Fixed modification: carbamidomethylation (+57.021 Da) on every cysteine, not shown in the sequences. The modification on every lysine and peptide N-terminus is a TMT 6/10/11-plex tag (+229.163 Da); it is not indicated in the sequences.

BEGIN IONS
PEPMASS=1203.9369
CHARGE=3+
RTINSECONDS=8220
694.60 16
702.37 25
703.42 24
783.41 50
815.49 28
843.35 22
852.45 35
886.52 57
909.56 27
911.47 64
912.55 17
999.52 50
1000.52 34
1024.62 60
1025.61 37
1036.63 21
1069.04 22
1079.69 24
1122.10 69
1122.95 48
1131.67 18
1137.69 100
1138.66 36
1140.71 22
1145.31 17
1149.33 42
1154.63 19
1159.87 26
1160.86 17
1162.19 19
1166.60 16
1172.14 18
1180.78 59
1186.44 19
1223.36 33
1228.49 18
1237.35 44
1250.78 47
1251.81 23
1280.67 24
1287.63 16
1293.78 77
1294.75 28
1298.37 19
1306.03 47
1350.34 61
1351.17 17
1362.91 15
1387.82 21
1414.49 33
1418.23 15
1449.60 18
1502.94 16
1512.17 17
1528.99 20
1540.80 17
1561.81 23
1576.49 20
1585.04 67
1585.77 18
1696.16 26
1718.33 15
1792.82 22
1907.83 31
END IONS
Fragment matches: 783.41 y7; 911.47 y8 +Q; 1024.62 y9 +L; 1137.69 y10 +L; 1250.78 y11 +L; 1387.82 y12 +H; 694.60 y12²⁺; 1502.94 y13 +N(+0.98); 852.45 y15²⁺ +EA; 909.56 y16²⁺ +D; 1069.04 y19²⁺ +GFD; 1162.19 y20²⁺ +W; 1306.03 y22²⁺ +CQ; 1362.91 y23²⁺ +I; 1512.17 y26²⁺ +NLA; 702.37 b5; 815.49 b6 +L; 886.52 b7 +A; 999.52 b8 +I; 1287.63 b10 +CQ; 1792.82 b14; 1907.83 b15 +D; 1180.78 b19²⁺; 1237.35 b20²⁺ +L; 1293.78 b21²⁺ +L; 1350.34 b22²⁺ +L; 1414.49 b23²⁺ +Q; 1585.04 b26²⁺ +NNL; 1718.33 b29²⁺ +PAV; 912.55 y8 M+1; 1000.52 b8 M+1; 1025.61 y9 M+1; 1138.66 y10 M+1; 1251.81 y11 M+1
Best candidate: ETGANLAICQWGFDDEAN(+0.98)HLLLQNNLPAVR (prob. 98%)
Mods: deamidation on N18
Formula: C155[13C]4H246N43[15N]O50S
Theoretical neutral mass: 3608.7885 Da
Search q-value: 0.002
Neutral mass: 3608.789 Da
Order not shown by the fragments: E1-A4, C9-Q10, G12-D14, E16-A17, N24-L26, P27-V29

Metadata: The sample under study is from Homo sapiens. Conditions of this sample: fraction: 2. Protein cleavage by trypsin. Fragmentation by CID; spectra measured on Orbitrap Fusion Lumos. Expect fragment mass errors of up to 0.5 m/z.